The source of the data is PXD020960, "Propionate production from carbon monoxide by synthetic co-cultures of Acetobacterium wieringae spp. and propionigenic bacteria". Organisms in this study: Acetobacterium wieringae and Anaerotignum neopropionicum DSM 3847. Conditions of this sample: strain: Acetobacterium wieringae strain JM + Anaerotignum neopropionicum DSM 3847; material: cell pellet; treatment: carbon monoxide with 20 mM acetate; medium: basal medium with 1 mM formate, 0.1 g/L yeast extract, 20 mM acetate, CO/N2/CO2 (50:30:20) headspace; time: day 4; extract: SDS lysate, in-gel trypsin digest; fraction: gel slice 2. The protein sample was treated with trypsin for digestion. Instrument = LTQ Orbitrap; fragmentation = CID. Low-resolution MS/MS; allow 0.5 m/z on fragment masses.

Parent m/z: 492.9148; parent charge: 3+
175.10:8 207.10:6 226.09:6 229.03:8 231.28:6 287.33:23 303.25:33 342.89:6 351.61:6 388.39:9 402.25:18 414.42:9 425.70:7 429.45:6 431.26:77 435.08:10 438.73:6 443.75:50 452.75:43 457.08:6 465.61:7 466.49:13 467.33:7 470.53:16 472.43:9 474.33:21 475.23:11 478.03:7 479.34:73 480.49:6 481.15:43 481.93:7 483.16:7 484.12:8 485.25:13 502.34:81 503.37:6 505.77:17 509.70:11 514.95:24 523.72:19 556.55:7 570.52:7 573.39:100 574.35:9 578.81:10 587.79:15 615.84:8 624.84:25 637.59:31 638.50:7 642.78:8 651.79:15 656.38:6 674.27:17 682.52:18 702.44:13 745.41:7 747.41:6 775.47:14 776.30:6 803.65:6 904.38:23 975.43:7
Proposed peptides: {"LDKTSETEAAQQR": 0.99}
Calculated mass: 1475.7216 Da | Precursor mass error: +0.7 ppm | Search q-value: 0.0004 | Residues the ladder does not order: K3-E6
Peak identities: 573.39 -> y5, 502.34 -> y4, 431.26 -> y3, 479.34 -> b9-H2O++, 443.75 -> b8-H2O++, 452.75 -> b8++, 303.25 -> y2, 624.84 -> y11++, 514.95 -> b10-H2O++, 287.33 -> y5++, 904.38 -> b8, 523.72 -> b10++, 402.25 -> y7++, 682.52 -> y12++, 651.79 -> b12++, 587.79 -> b11++, 775.47 -> b7, 702.44 -> y6, 485.25 -> y4-NH3, 578.81 -> b11-H2O++, 574.35 -> y5 M+1, 388.39 -> b7++, 229.03 -> b2, 175.10 -> y1, 975.43 -> b9, 656.38 -> b6-H2O, 503.37 -> y4 M+1, 776.30 -> b7 M+1